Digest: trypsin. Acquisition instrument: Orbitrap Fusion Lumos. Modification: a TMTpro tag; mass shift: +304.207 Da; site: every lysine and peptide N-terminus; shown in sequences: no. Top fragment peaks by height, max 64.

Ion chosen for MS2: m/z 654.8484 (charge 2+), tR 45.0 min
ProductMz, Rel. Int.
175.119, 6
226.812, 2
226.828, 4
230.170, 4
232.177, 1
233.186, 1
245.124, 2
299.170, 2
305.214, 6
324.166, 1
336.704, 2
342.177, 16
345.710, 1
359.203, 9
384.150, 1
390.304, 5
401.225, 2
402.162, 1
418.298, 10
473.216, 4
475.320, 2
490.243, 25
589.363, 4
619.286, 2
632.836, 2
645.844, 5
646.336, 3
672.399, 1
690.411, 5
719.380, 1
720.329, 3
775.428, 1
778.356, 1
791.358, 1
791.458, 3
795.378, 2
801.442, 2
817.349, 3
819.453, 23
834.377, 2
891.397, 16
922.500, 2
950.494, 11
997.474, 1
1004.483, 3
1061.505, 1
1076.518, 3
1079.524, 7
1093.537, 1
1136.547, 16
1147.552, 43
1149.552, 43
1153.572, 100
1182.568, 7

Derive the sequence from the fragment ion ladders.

The 2+ precursor at m/z 654.8484 corresponds to a neutral mass of 1307.682 Da.

The y series goes from the C-terminus, and its starting value is water plus a proton (19.018):
y1 175.119: +156.101 = R
y3 359.203: +184.084 = a gap that fits P + S (order open)
y4 490.243: +131.040 = M
y5 619.286: +129.043 = E
y6 720.329: +101.043 = T
y7 834.377: +114.048 = N
y8 891.397: +57.020 = G
Step from the last y ion to MH+: 417.29 = L/I with the terminal +304.21

b series, read from the N-terminus, starting from a proton (1.007):
b1 418.298: +417.291 = L/I with the terminal +304.21
b2 475.320: +57.022 = G
b3 589.363: +114.043 = N
b4 690.411: +101.048 = T
b5 819.453: +129.042 = E
b6 950.494: +131.041 = M
Last b -> MH+ - H2O (whole peptide): 340.18 = a stretch of undetermined residues

Putting the steps together: LGNTEM<gap 184.084>R. This is not a full sequence. L is written for L/I.

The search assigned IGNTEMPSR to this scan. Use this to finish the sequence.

Gap 184.084 -> PS (184.085)
The peptide's calculated mass is 1307.683 Da.

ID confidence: 0.99
Assigned peaks: 175.119 (y1); 359.203 (y3); 490.243 (y4); 619.286 (y5); 720.329 (y6); 834.377 (y7); 891.397 (y8); 418.298 (b1); 475.320 (b2); 589.363 (b3); 690.411 (b4); 819.453 (b5); 950.494 (b6); 245.124 (y2-NH3); 342.177 (y3-NH3); 473.216 (y4-NH3); 817.349 (y7-NH3); 672.399 (b4-H2O); 801.442 (b5-H2O); 390.304 (a1); 791.458 (a5); 922.500 (a6); 645.844 (parent-H2O(2+)); 646.336 (parent-NH3(2+)); 402.162 (int(GNTE)); 305.214 (intact tag)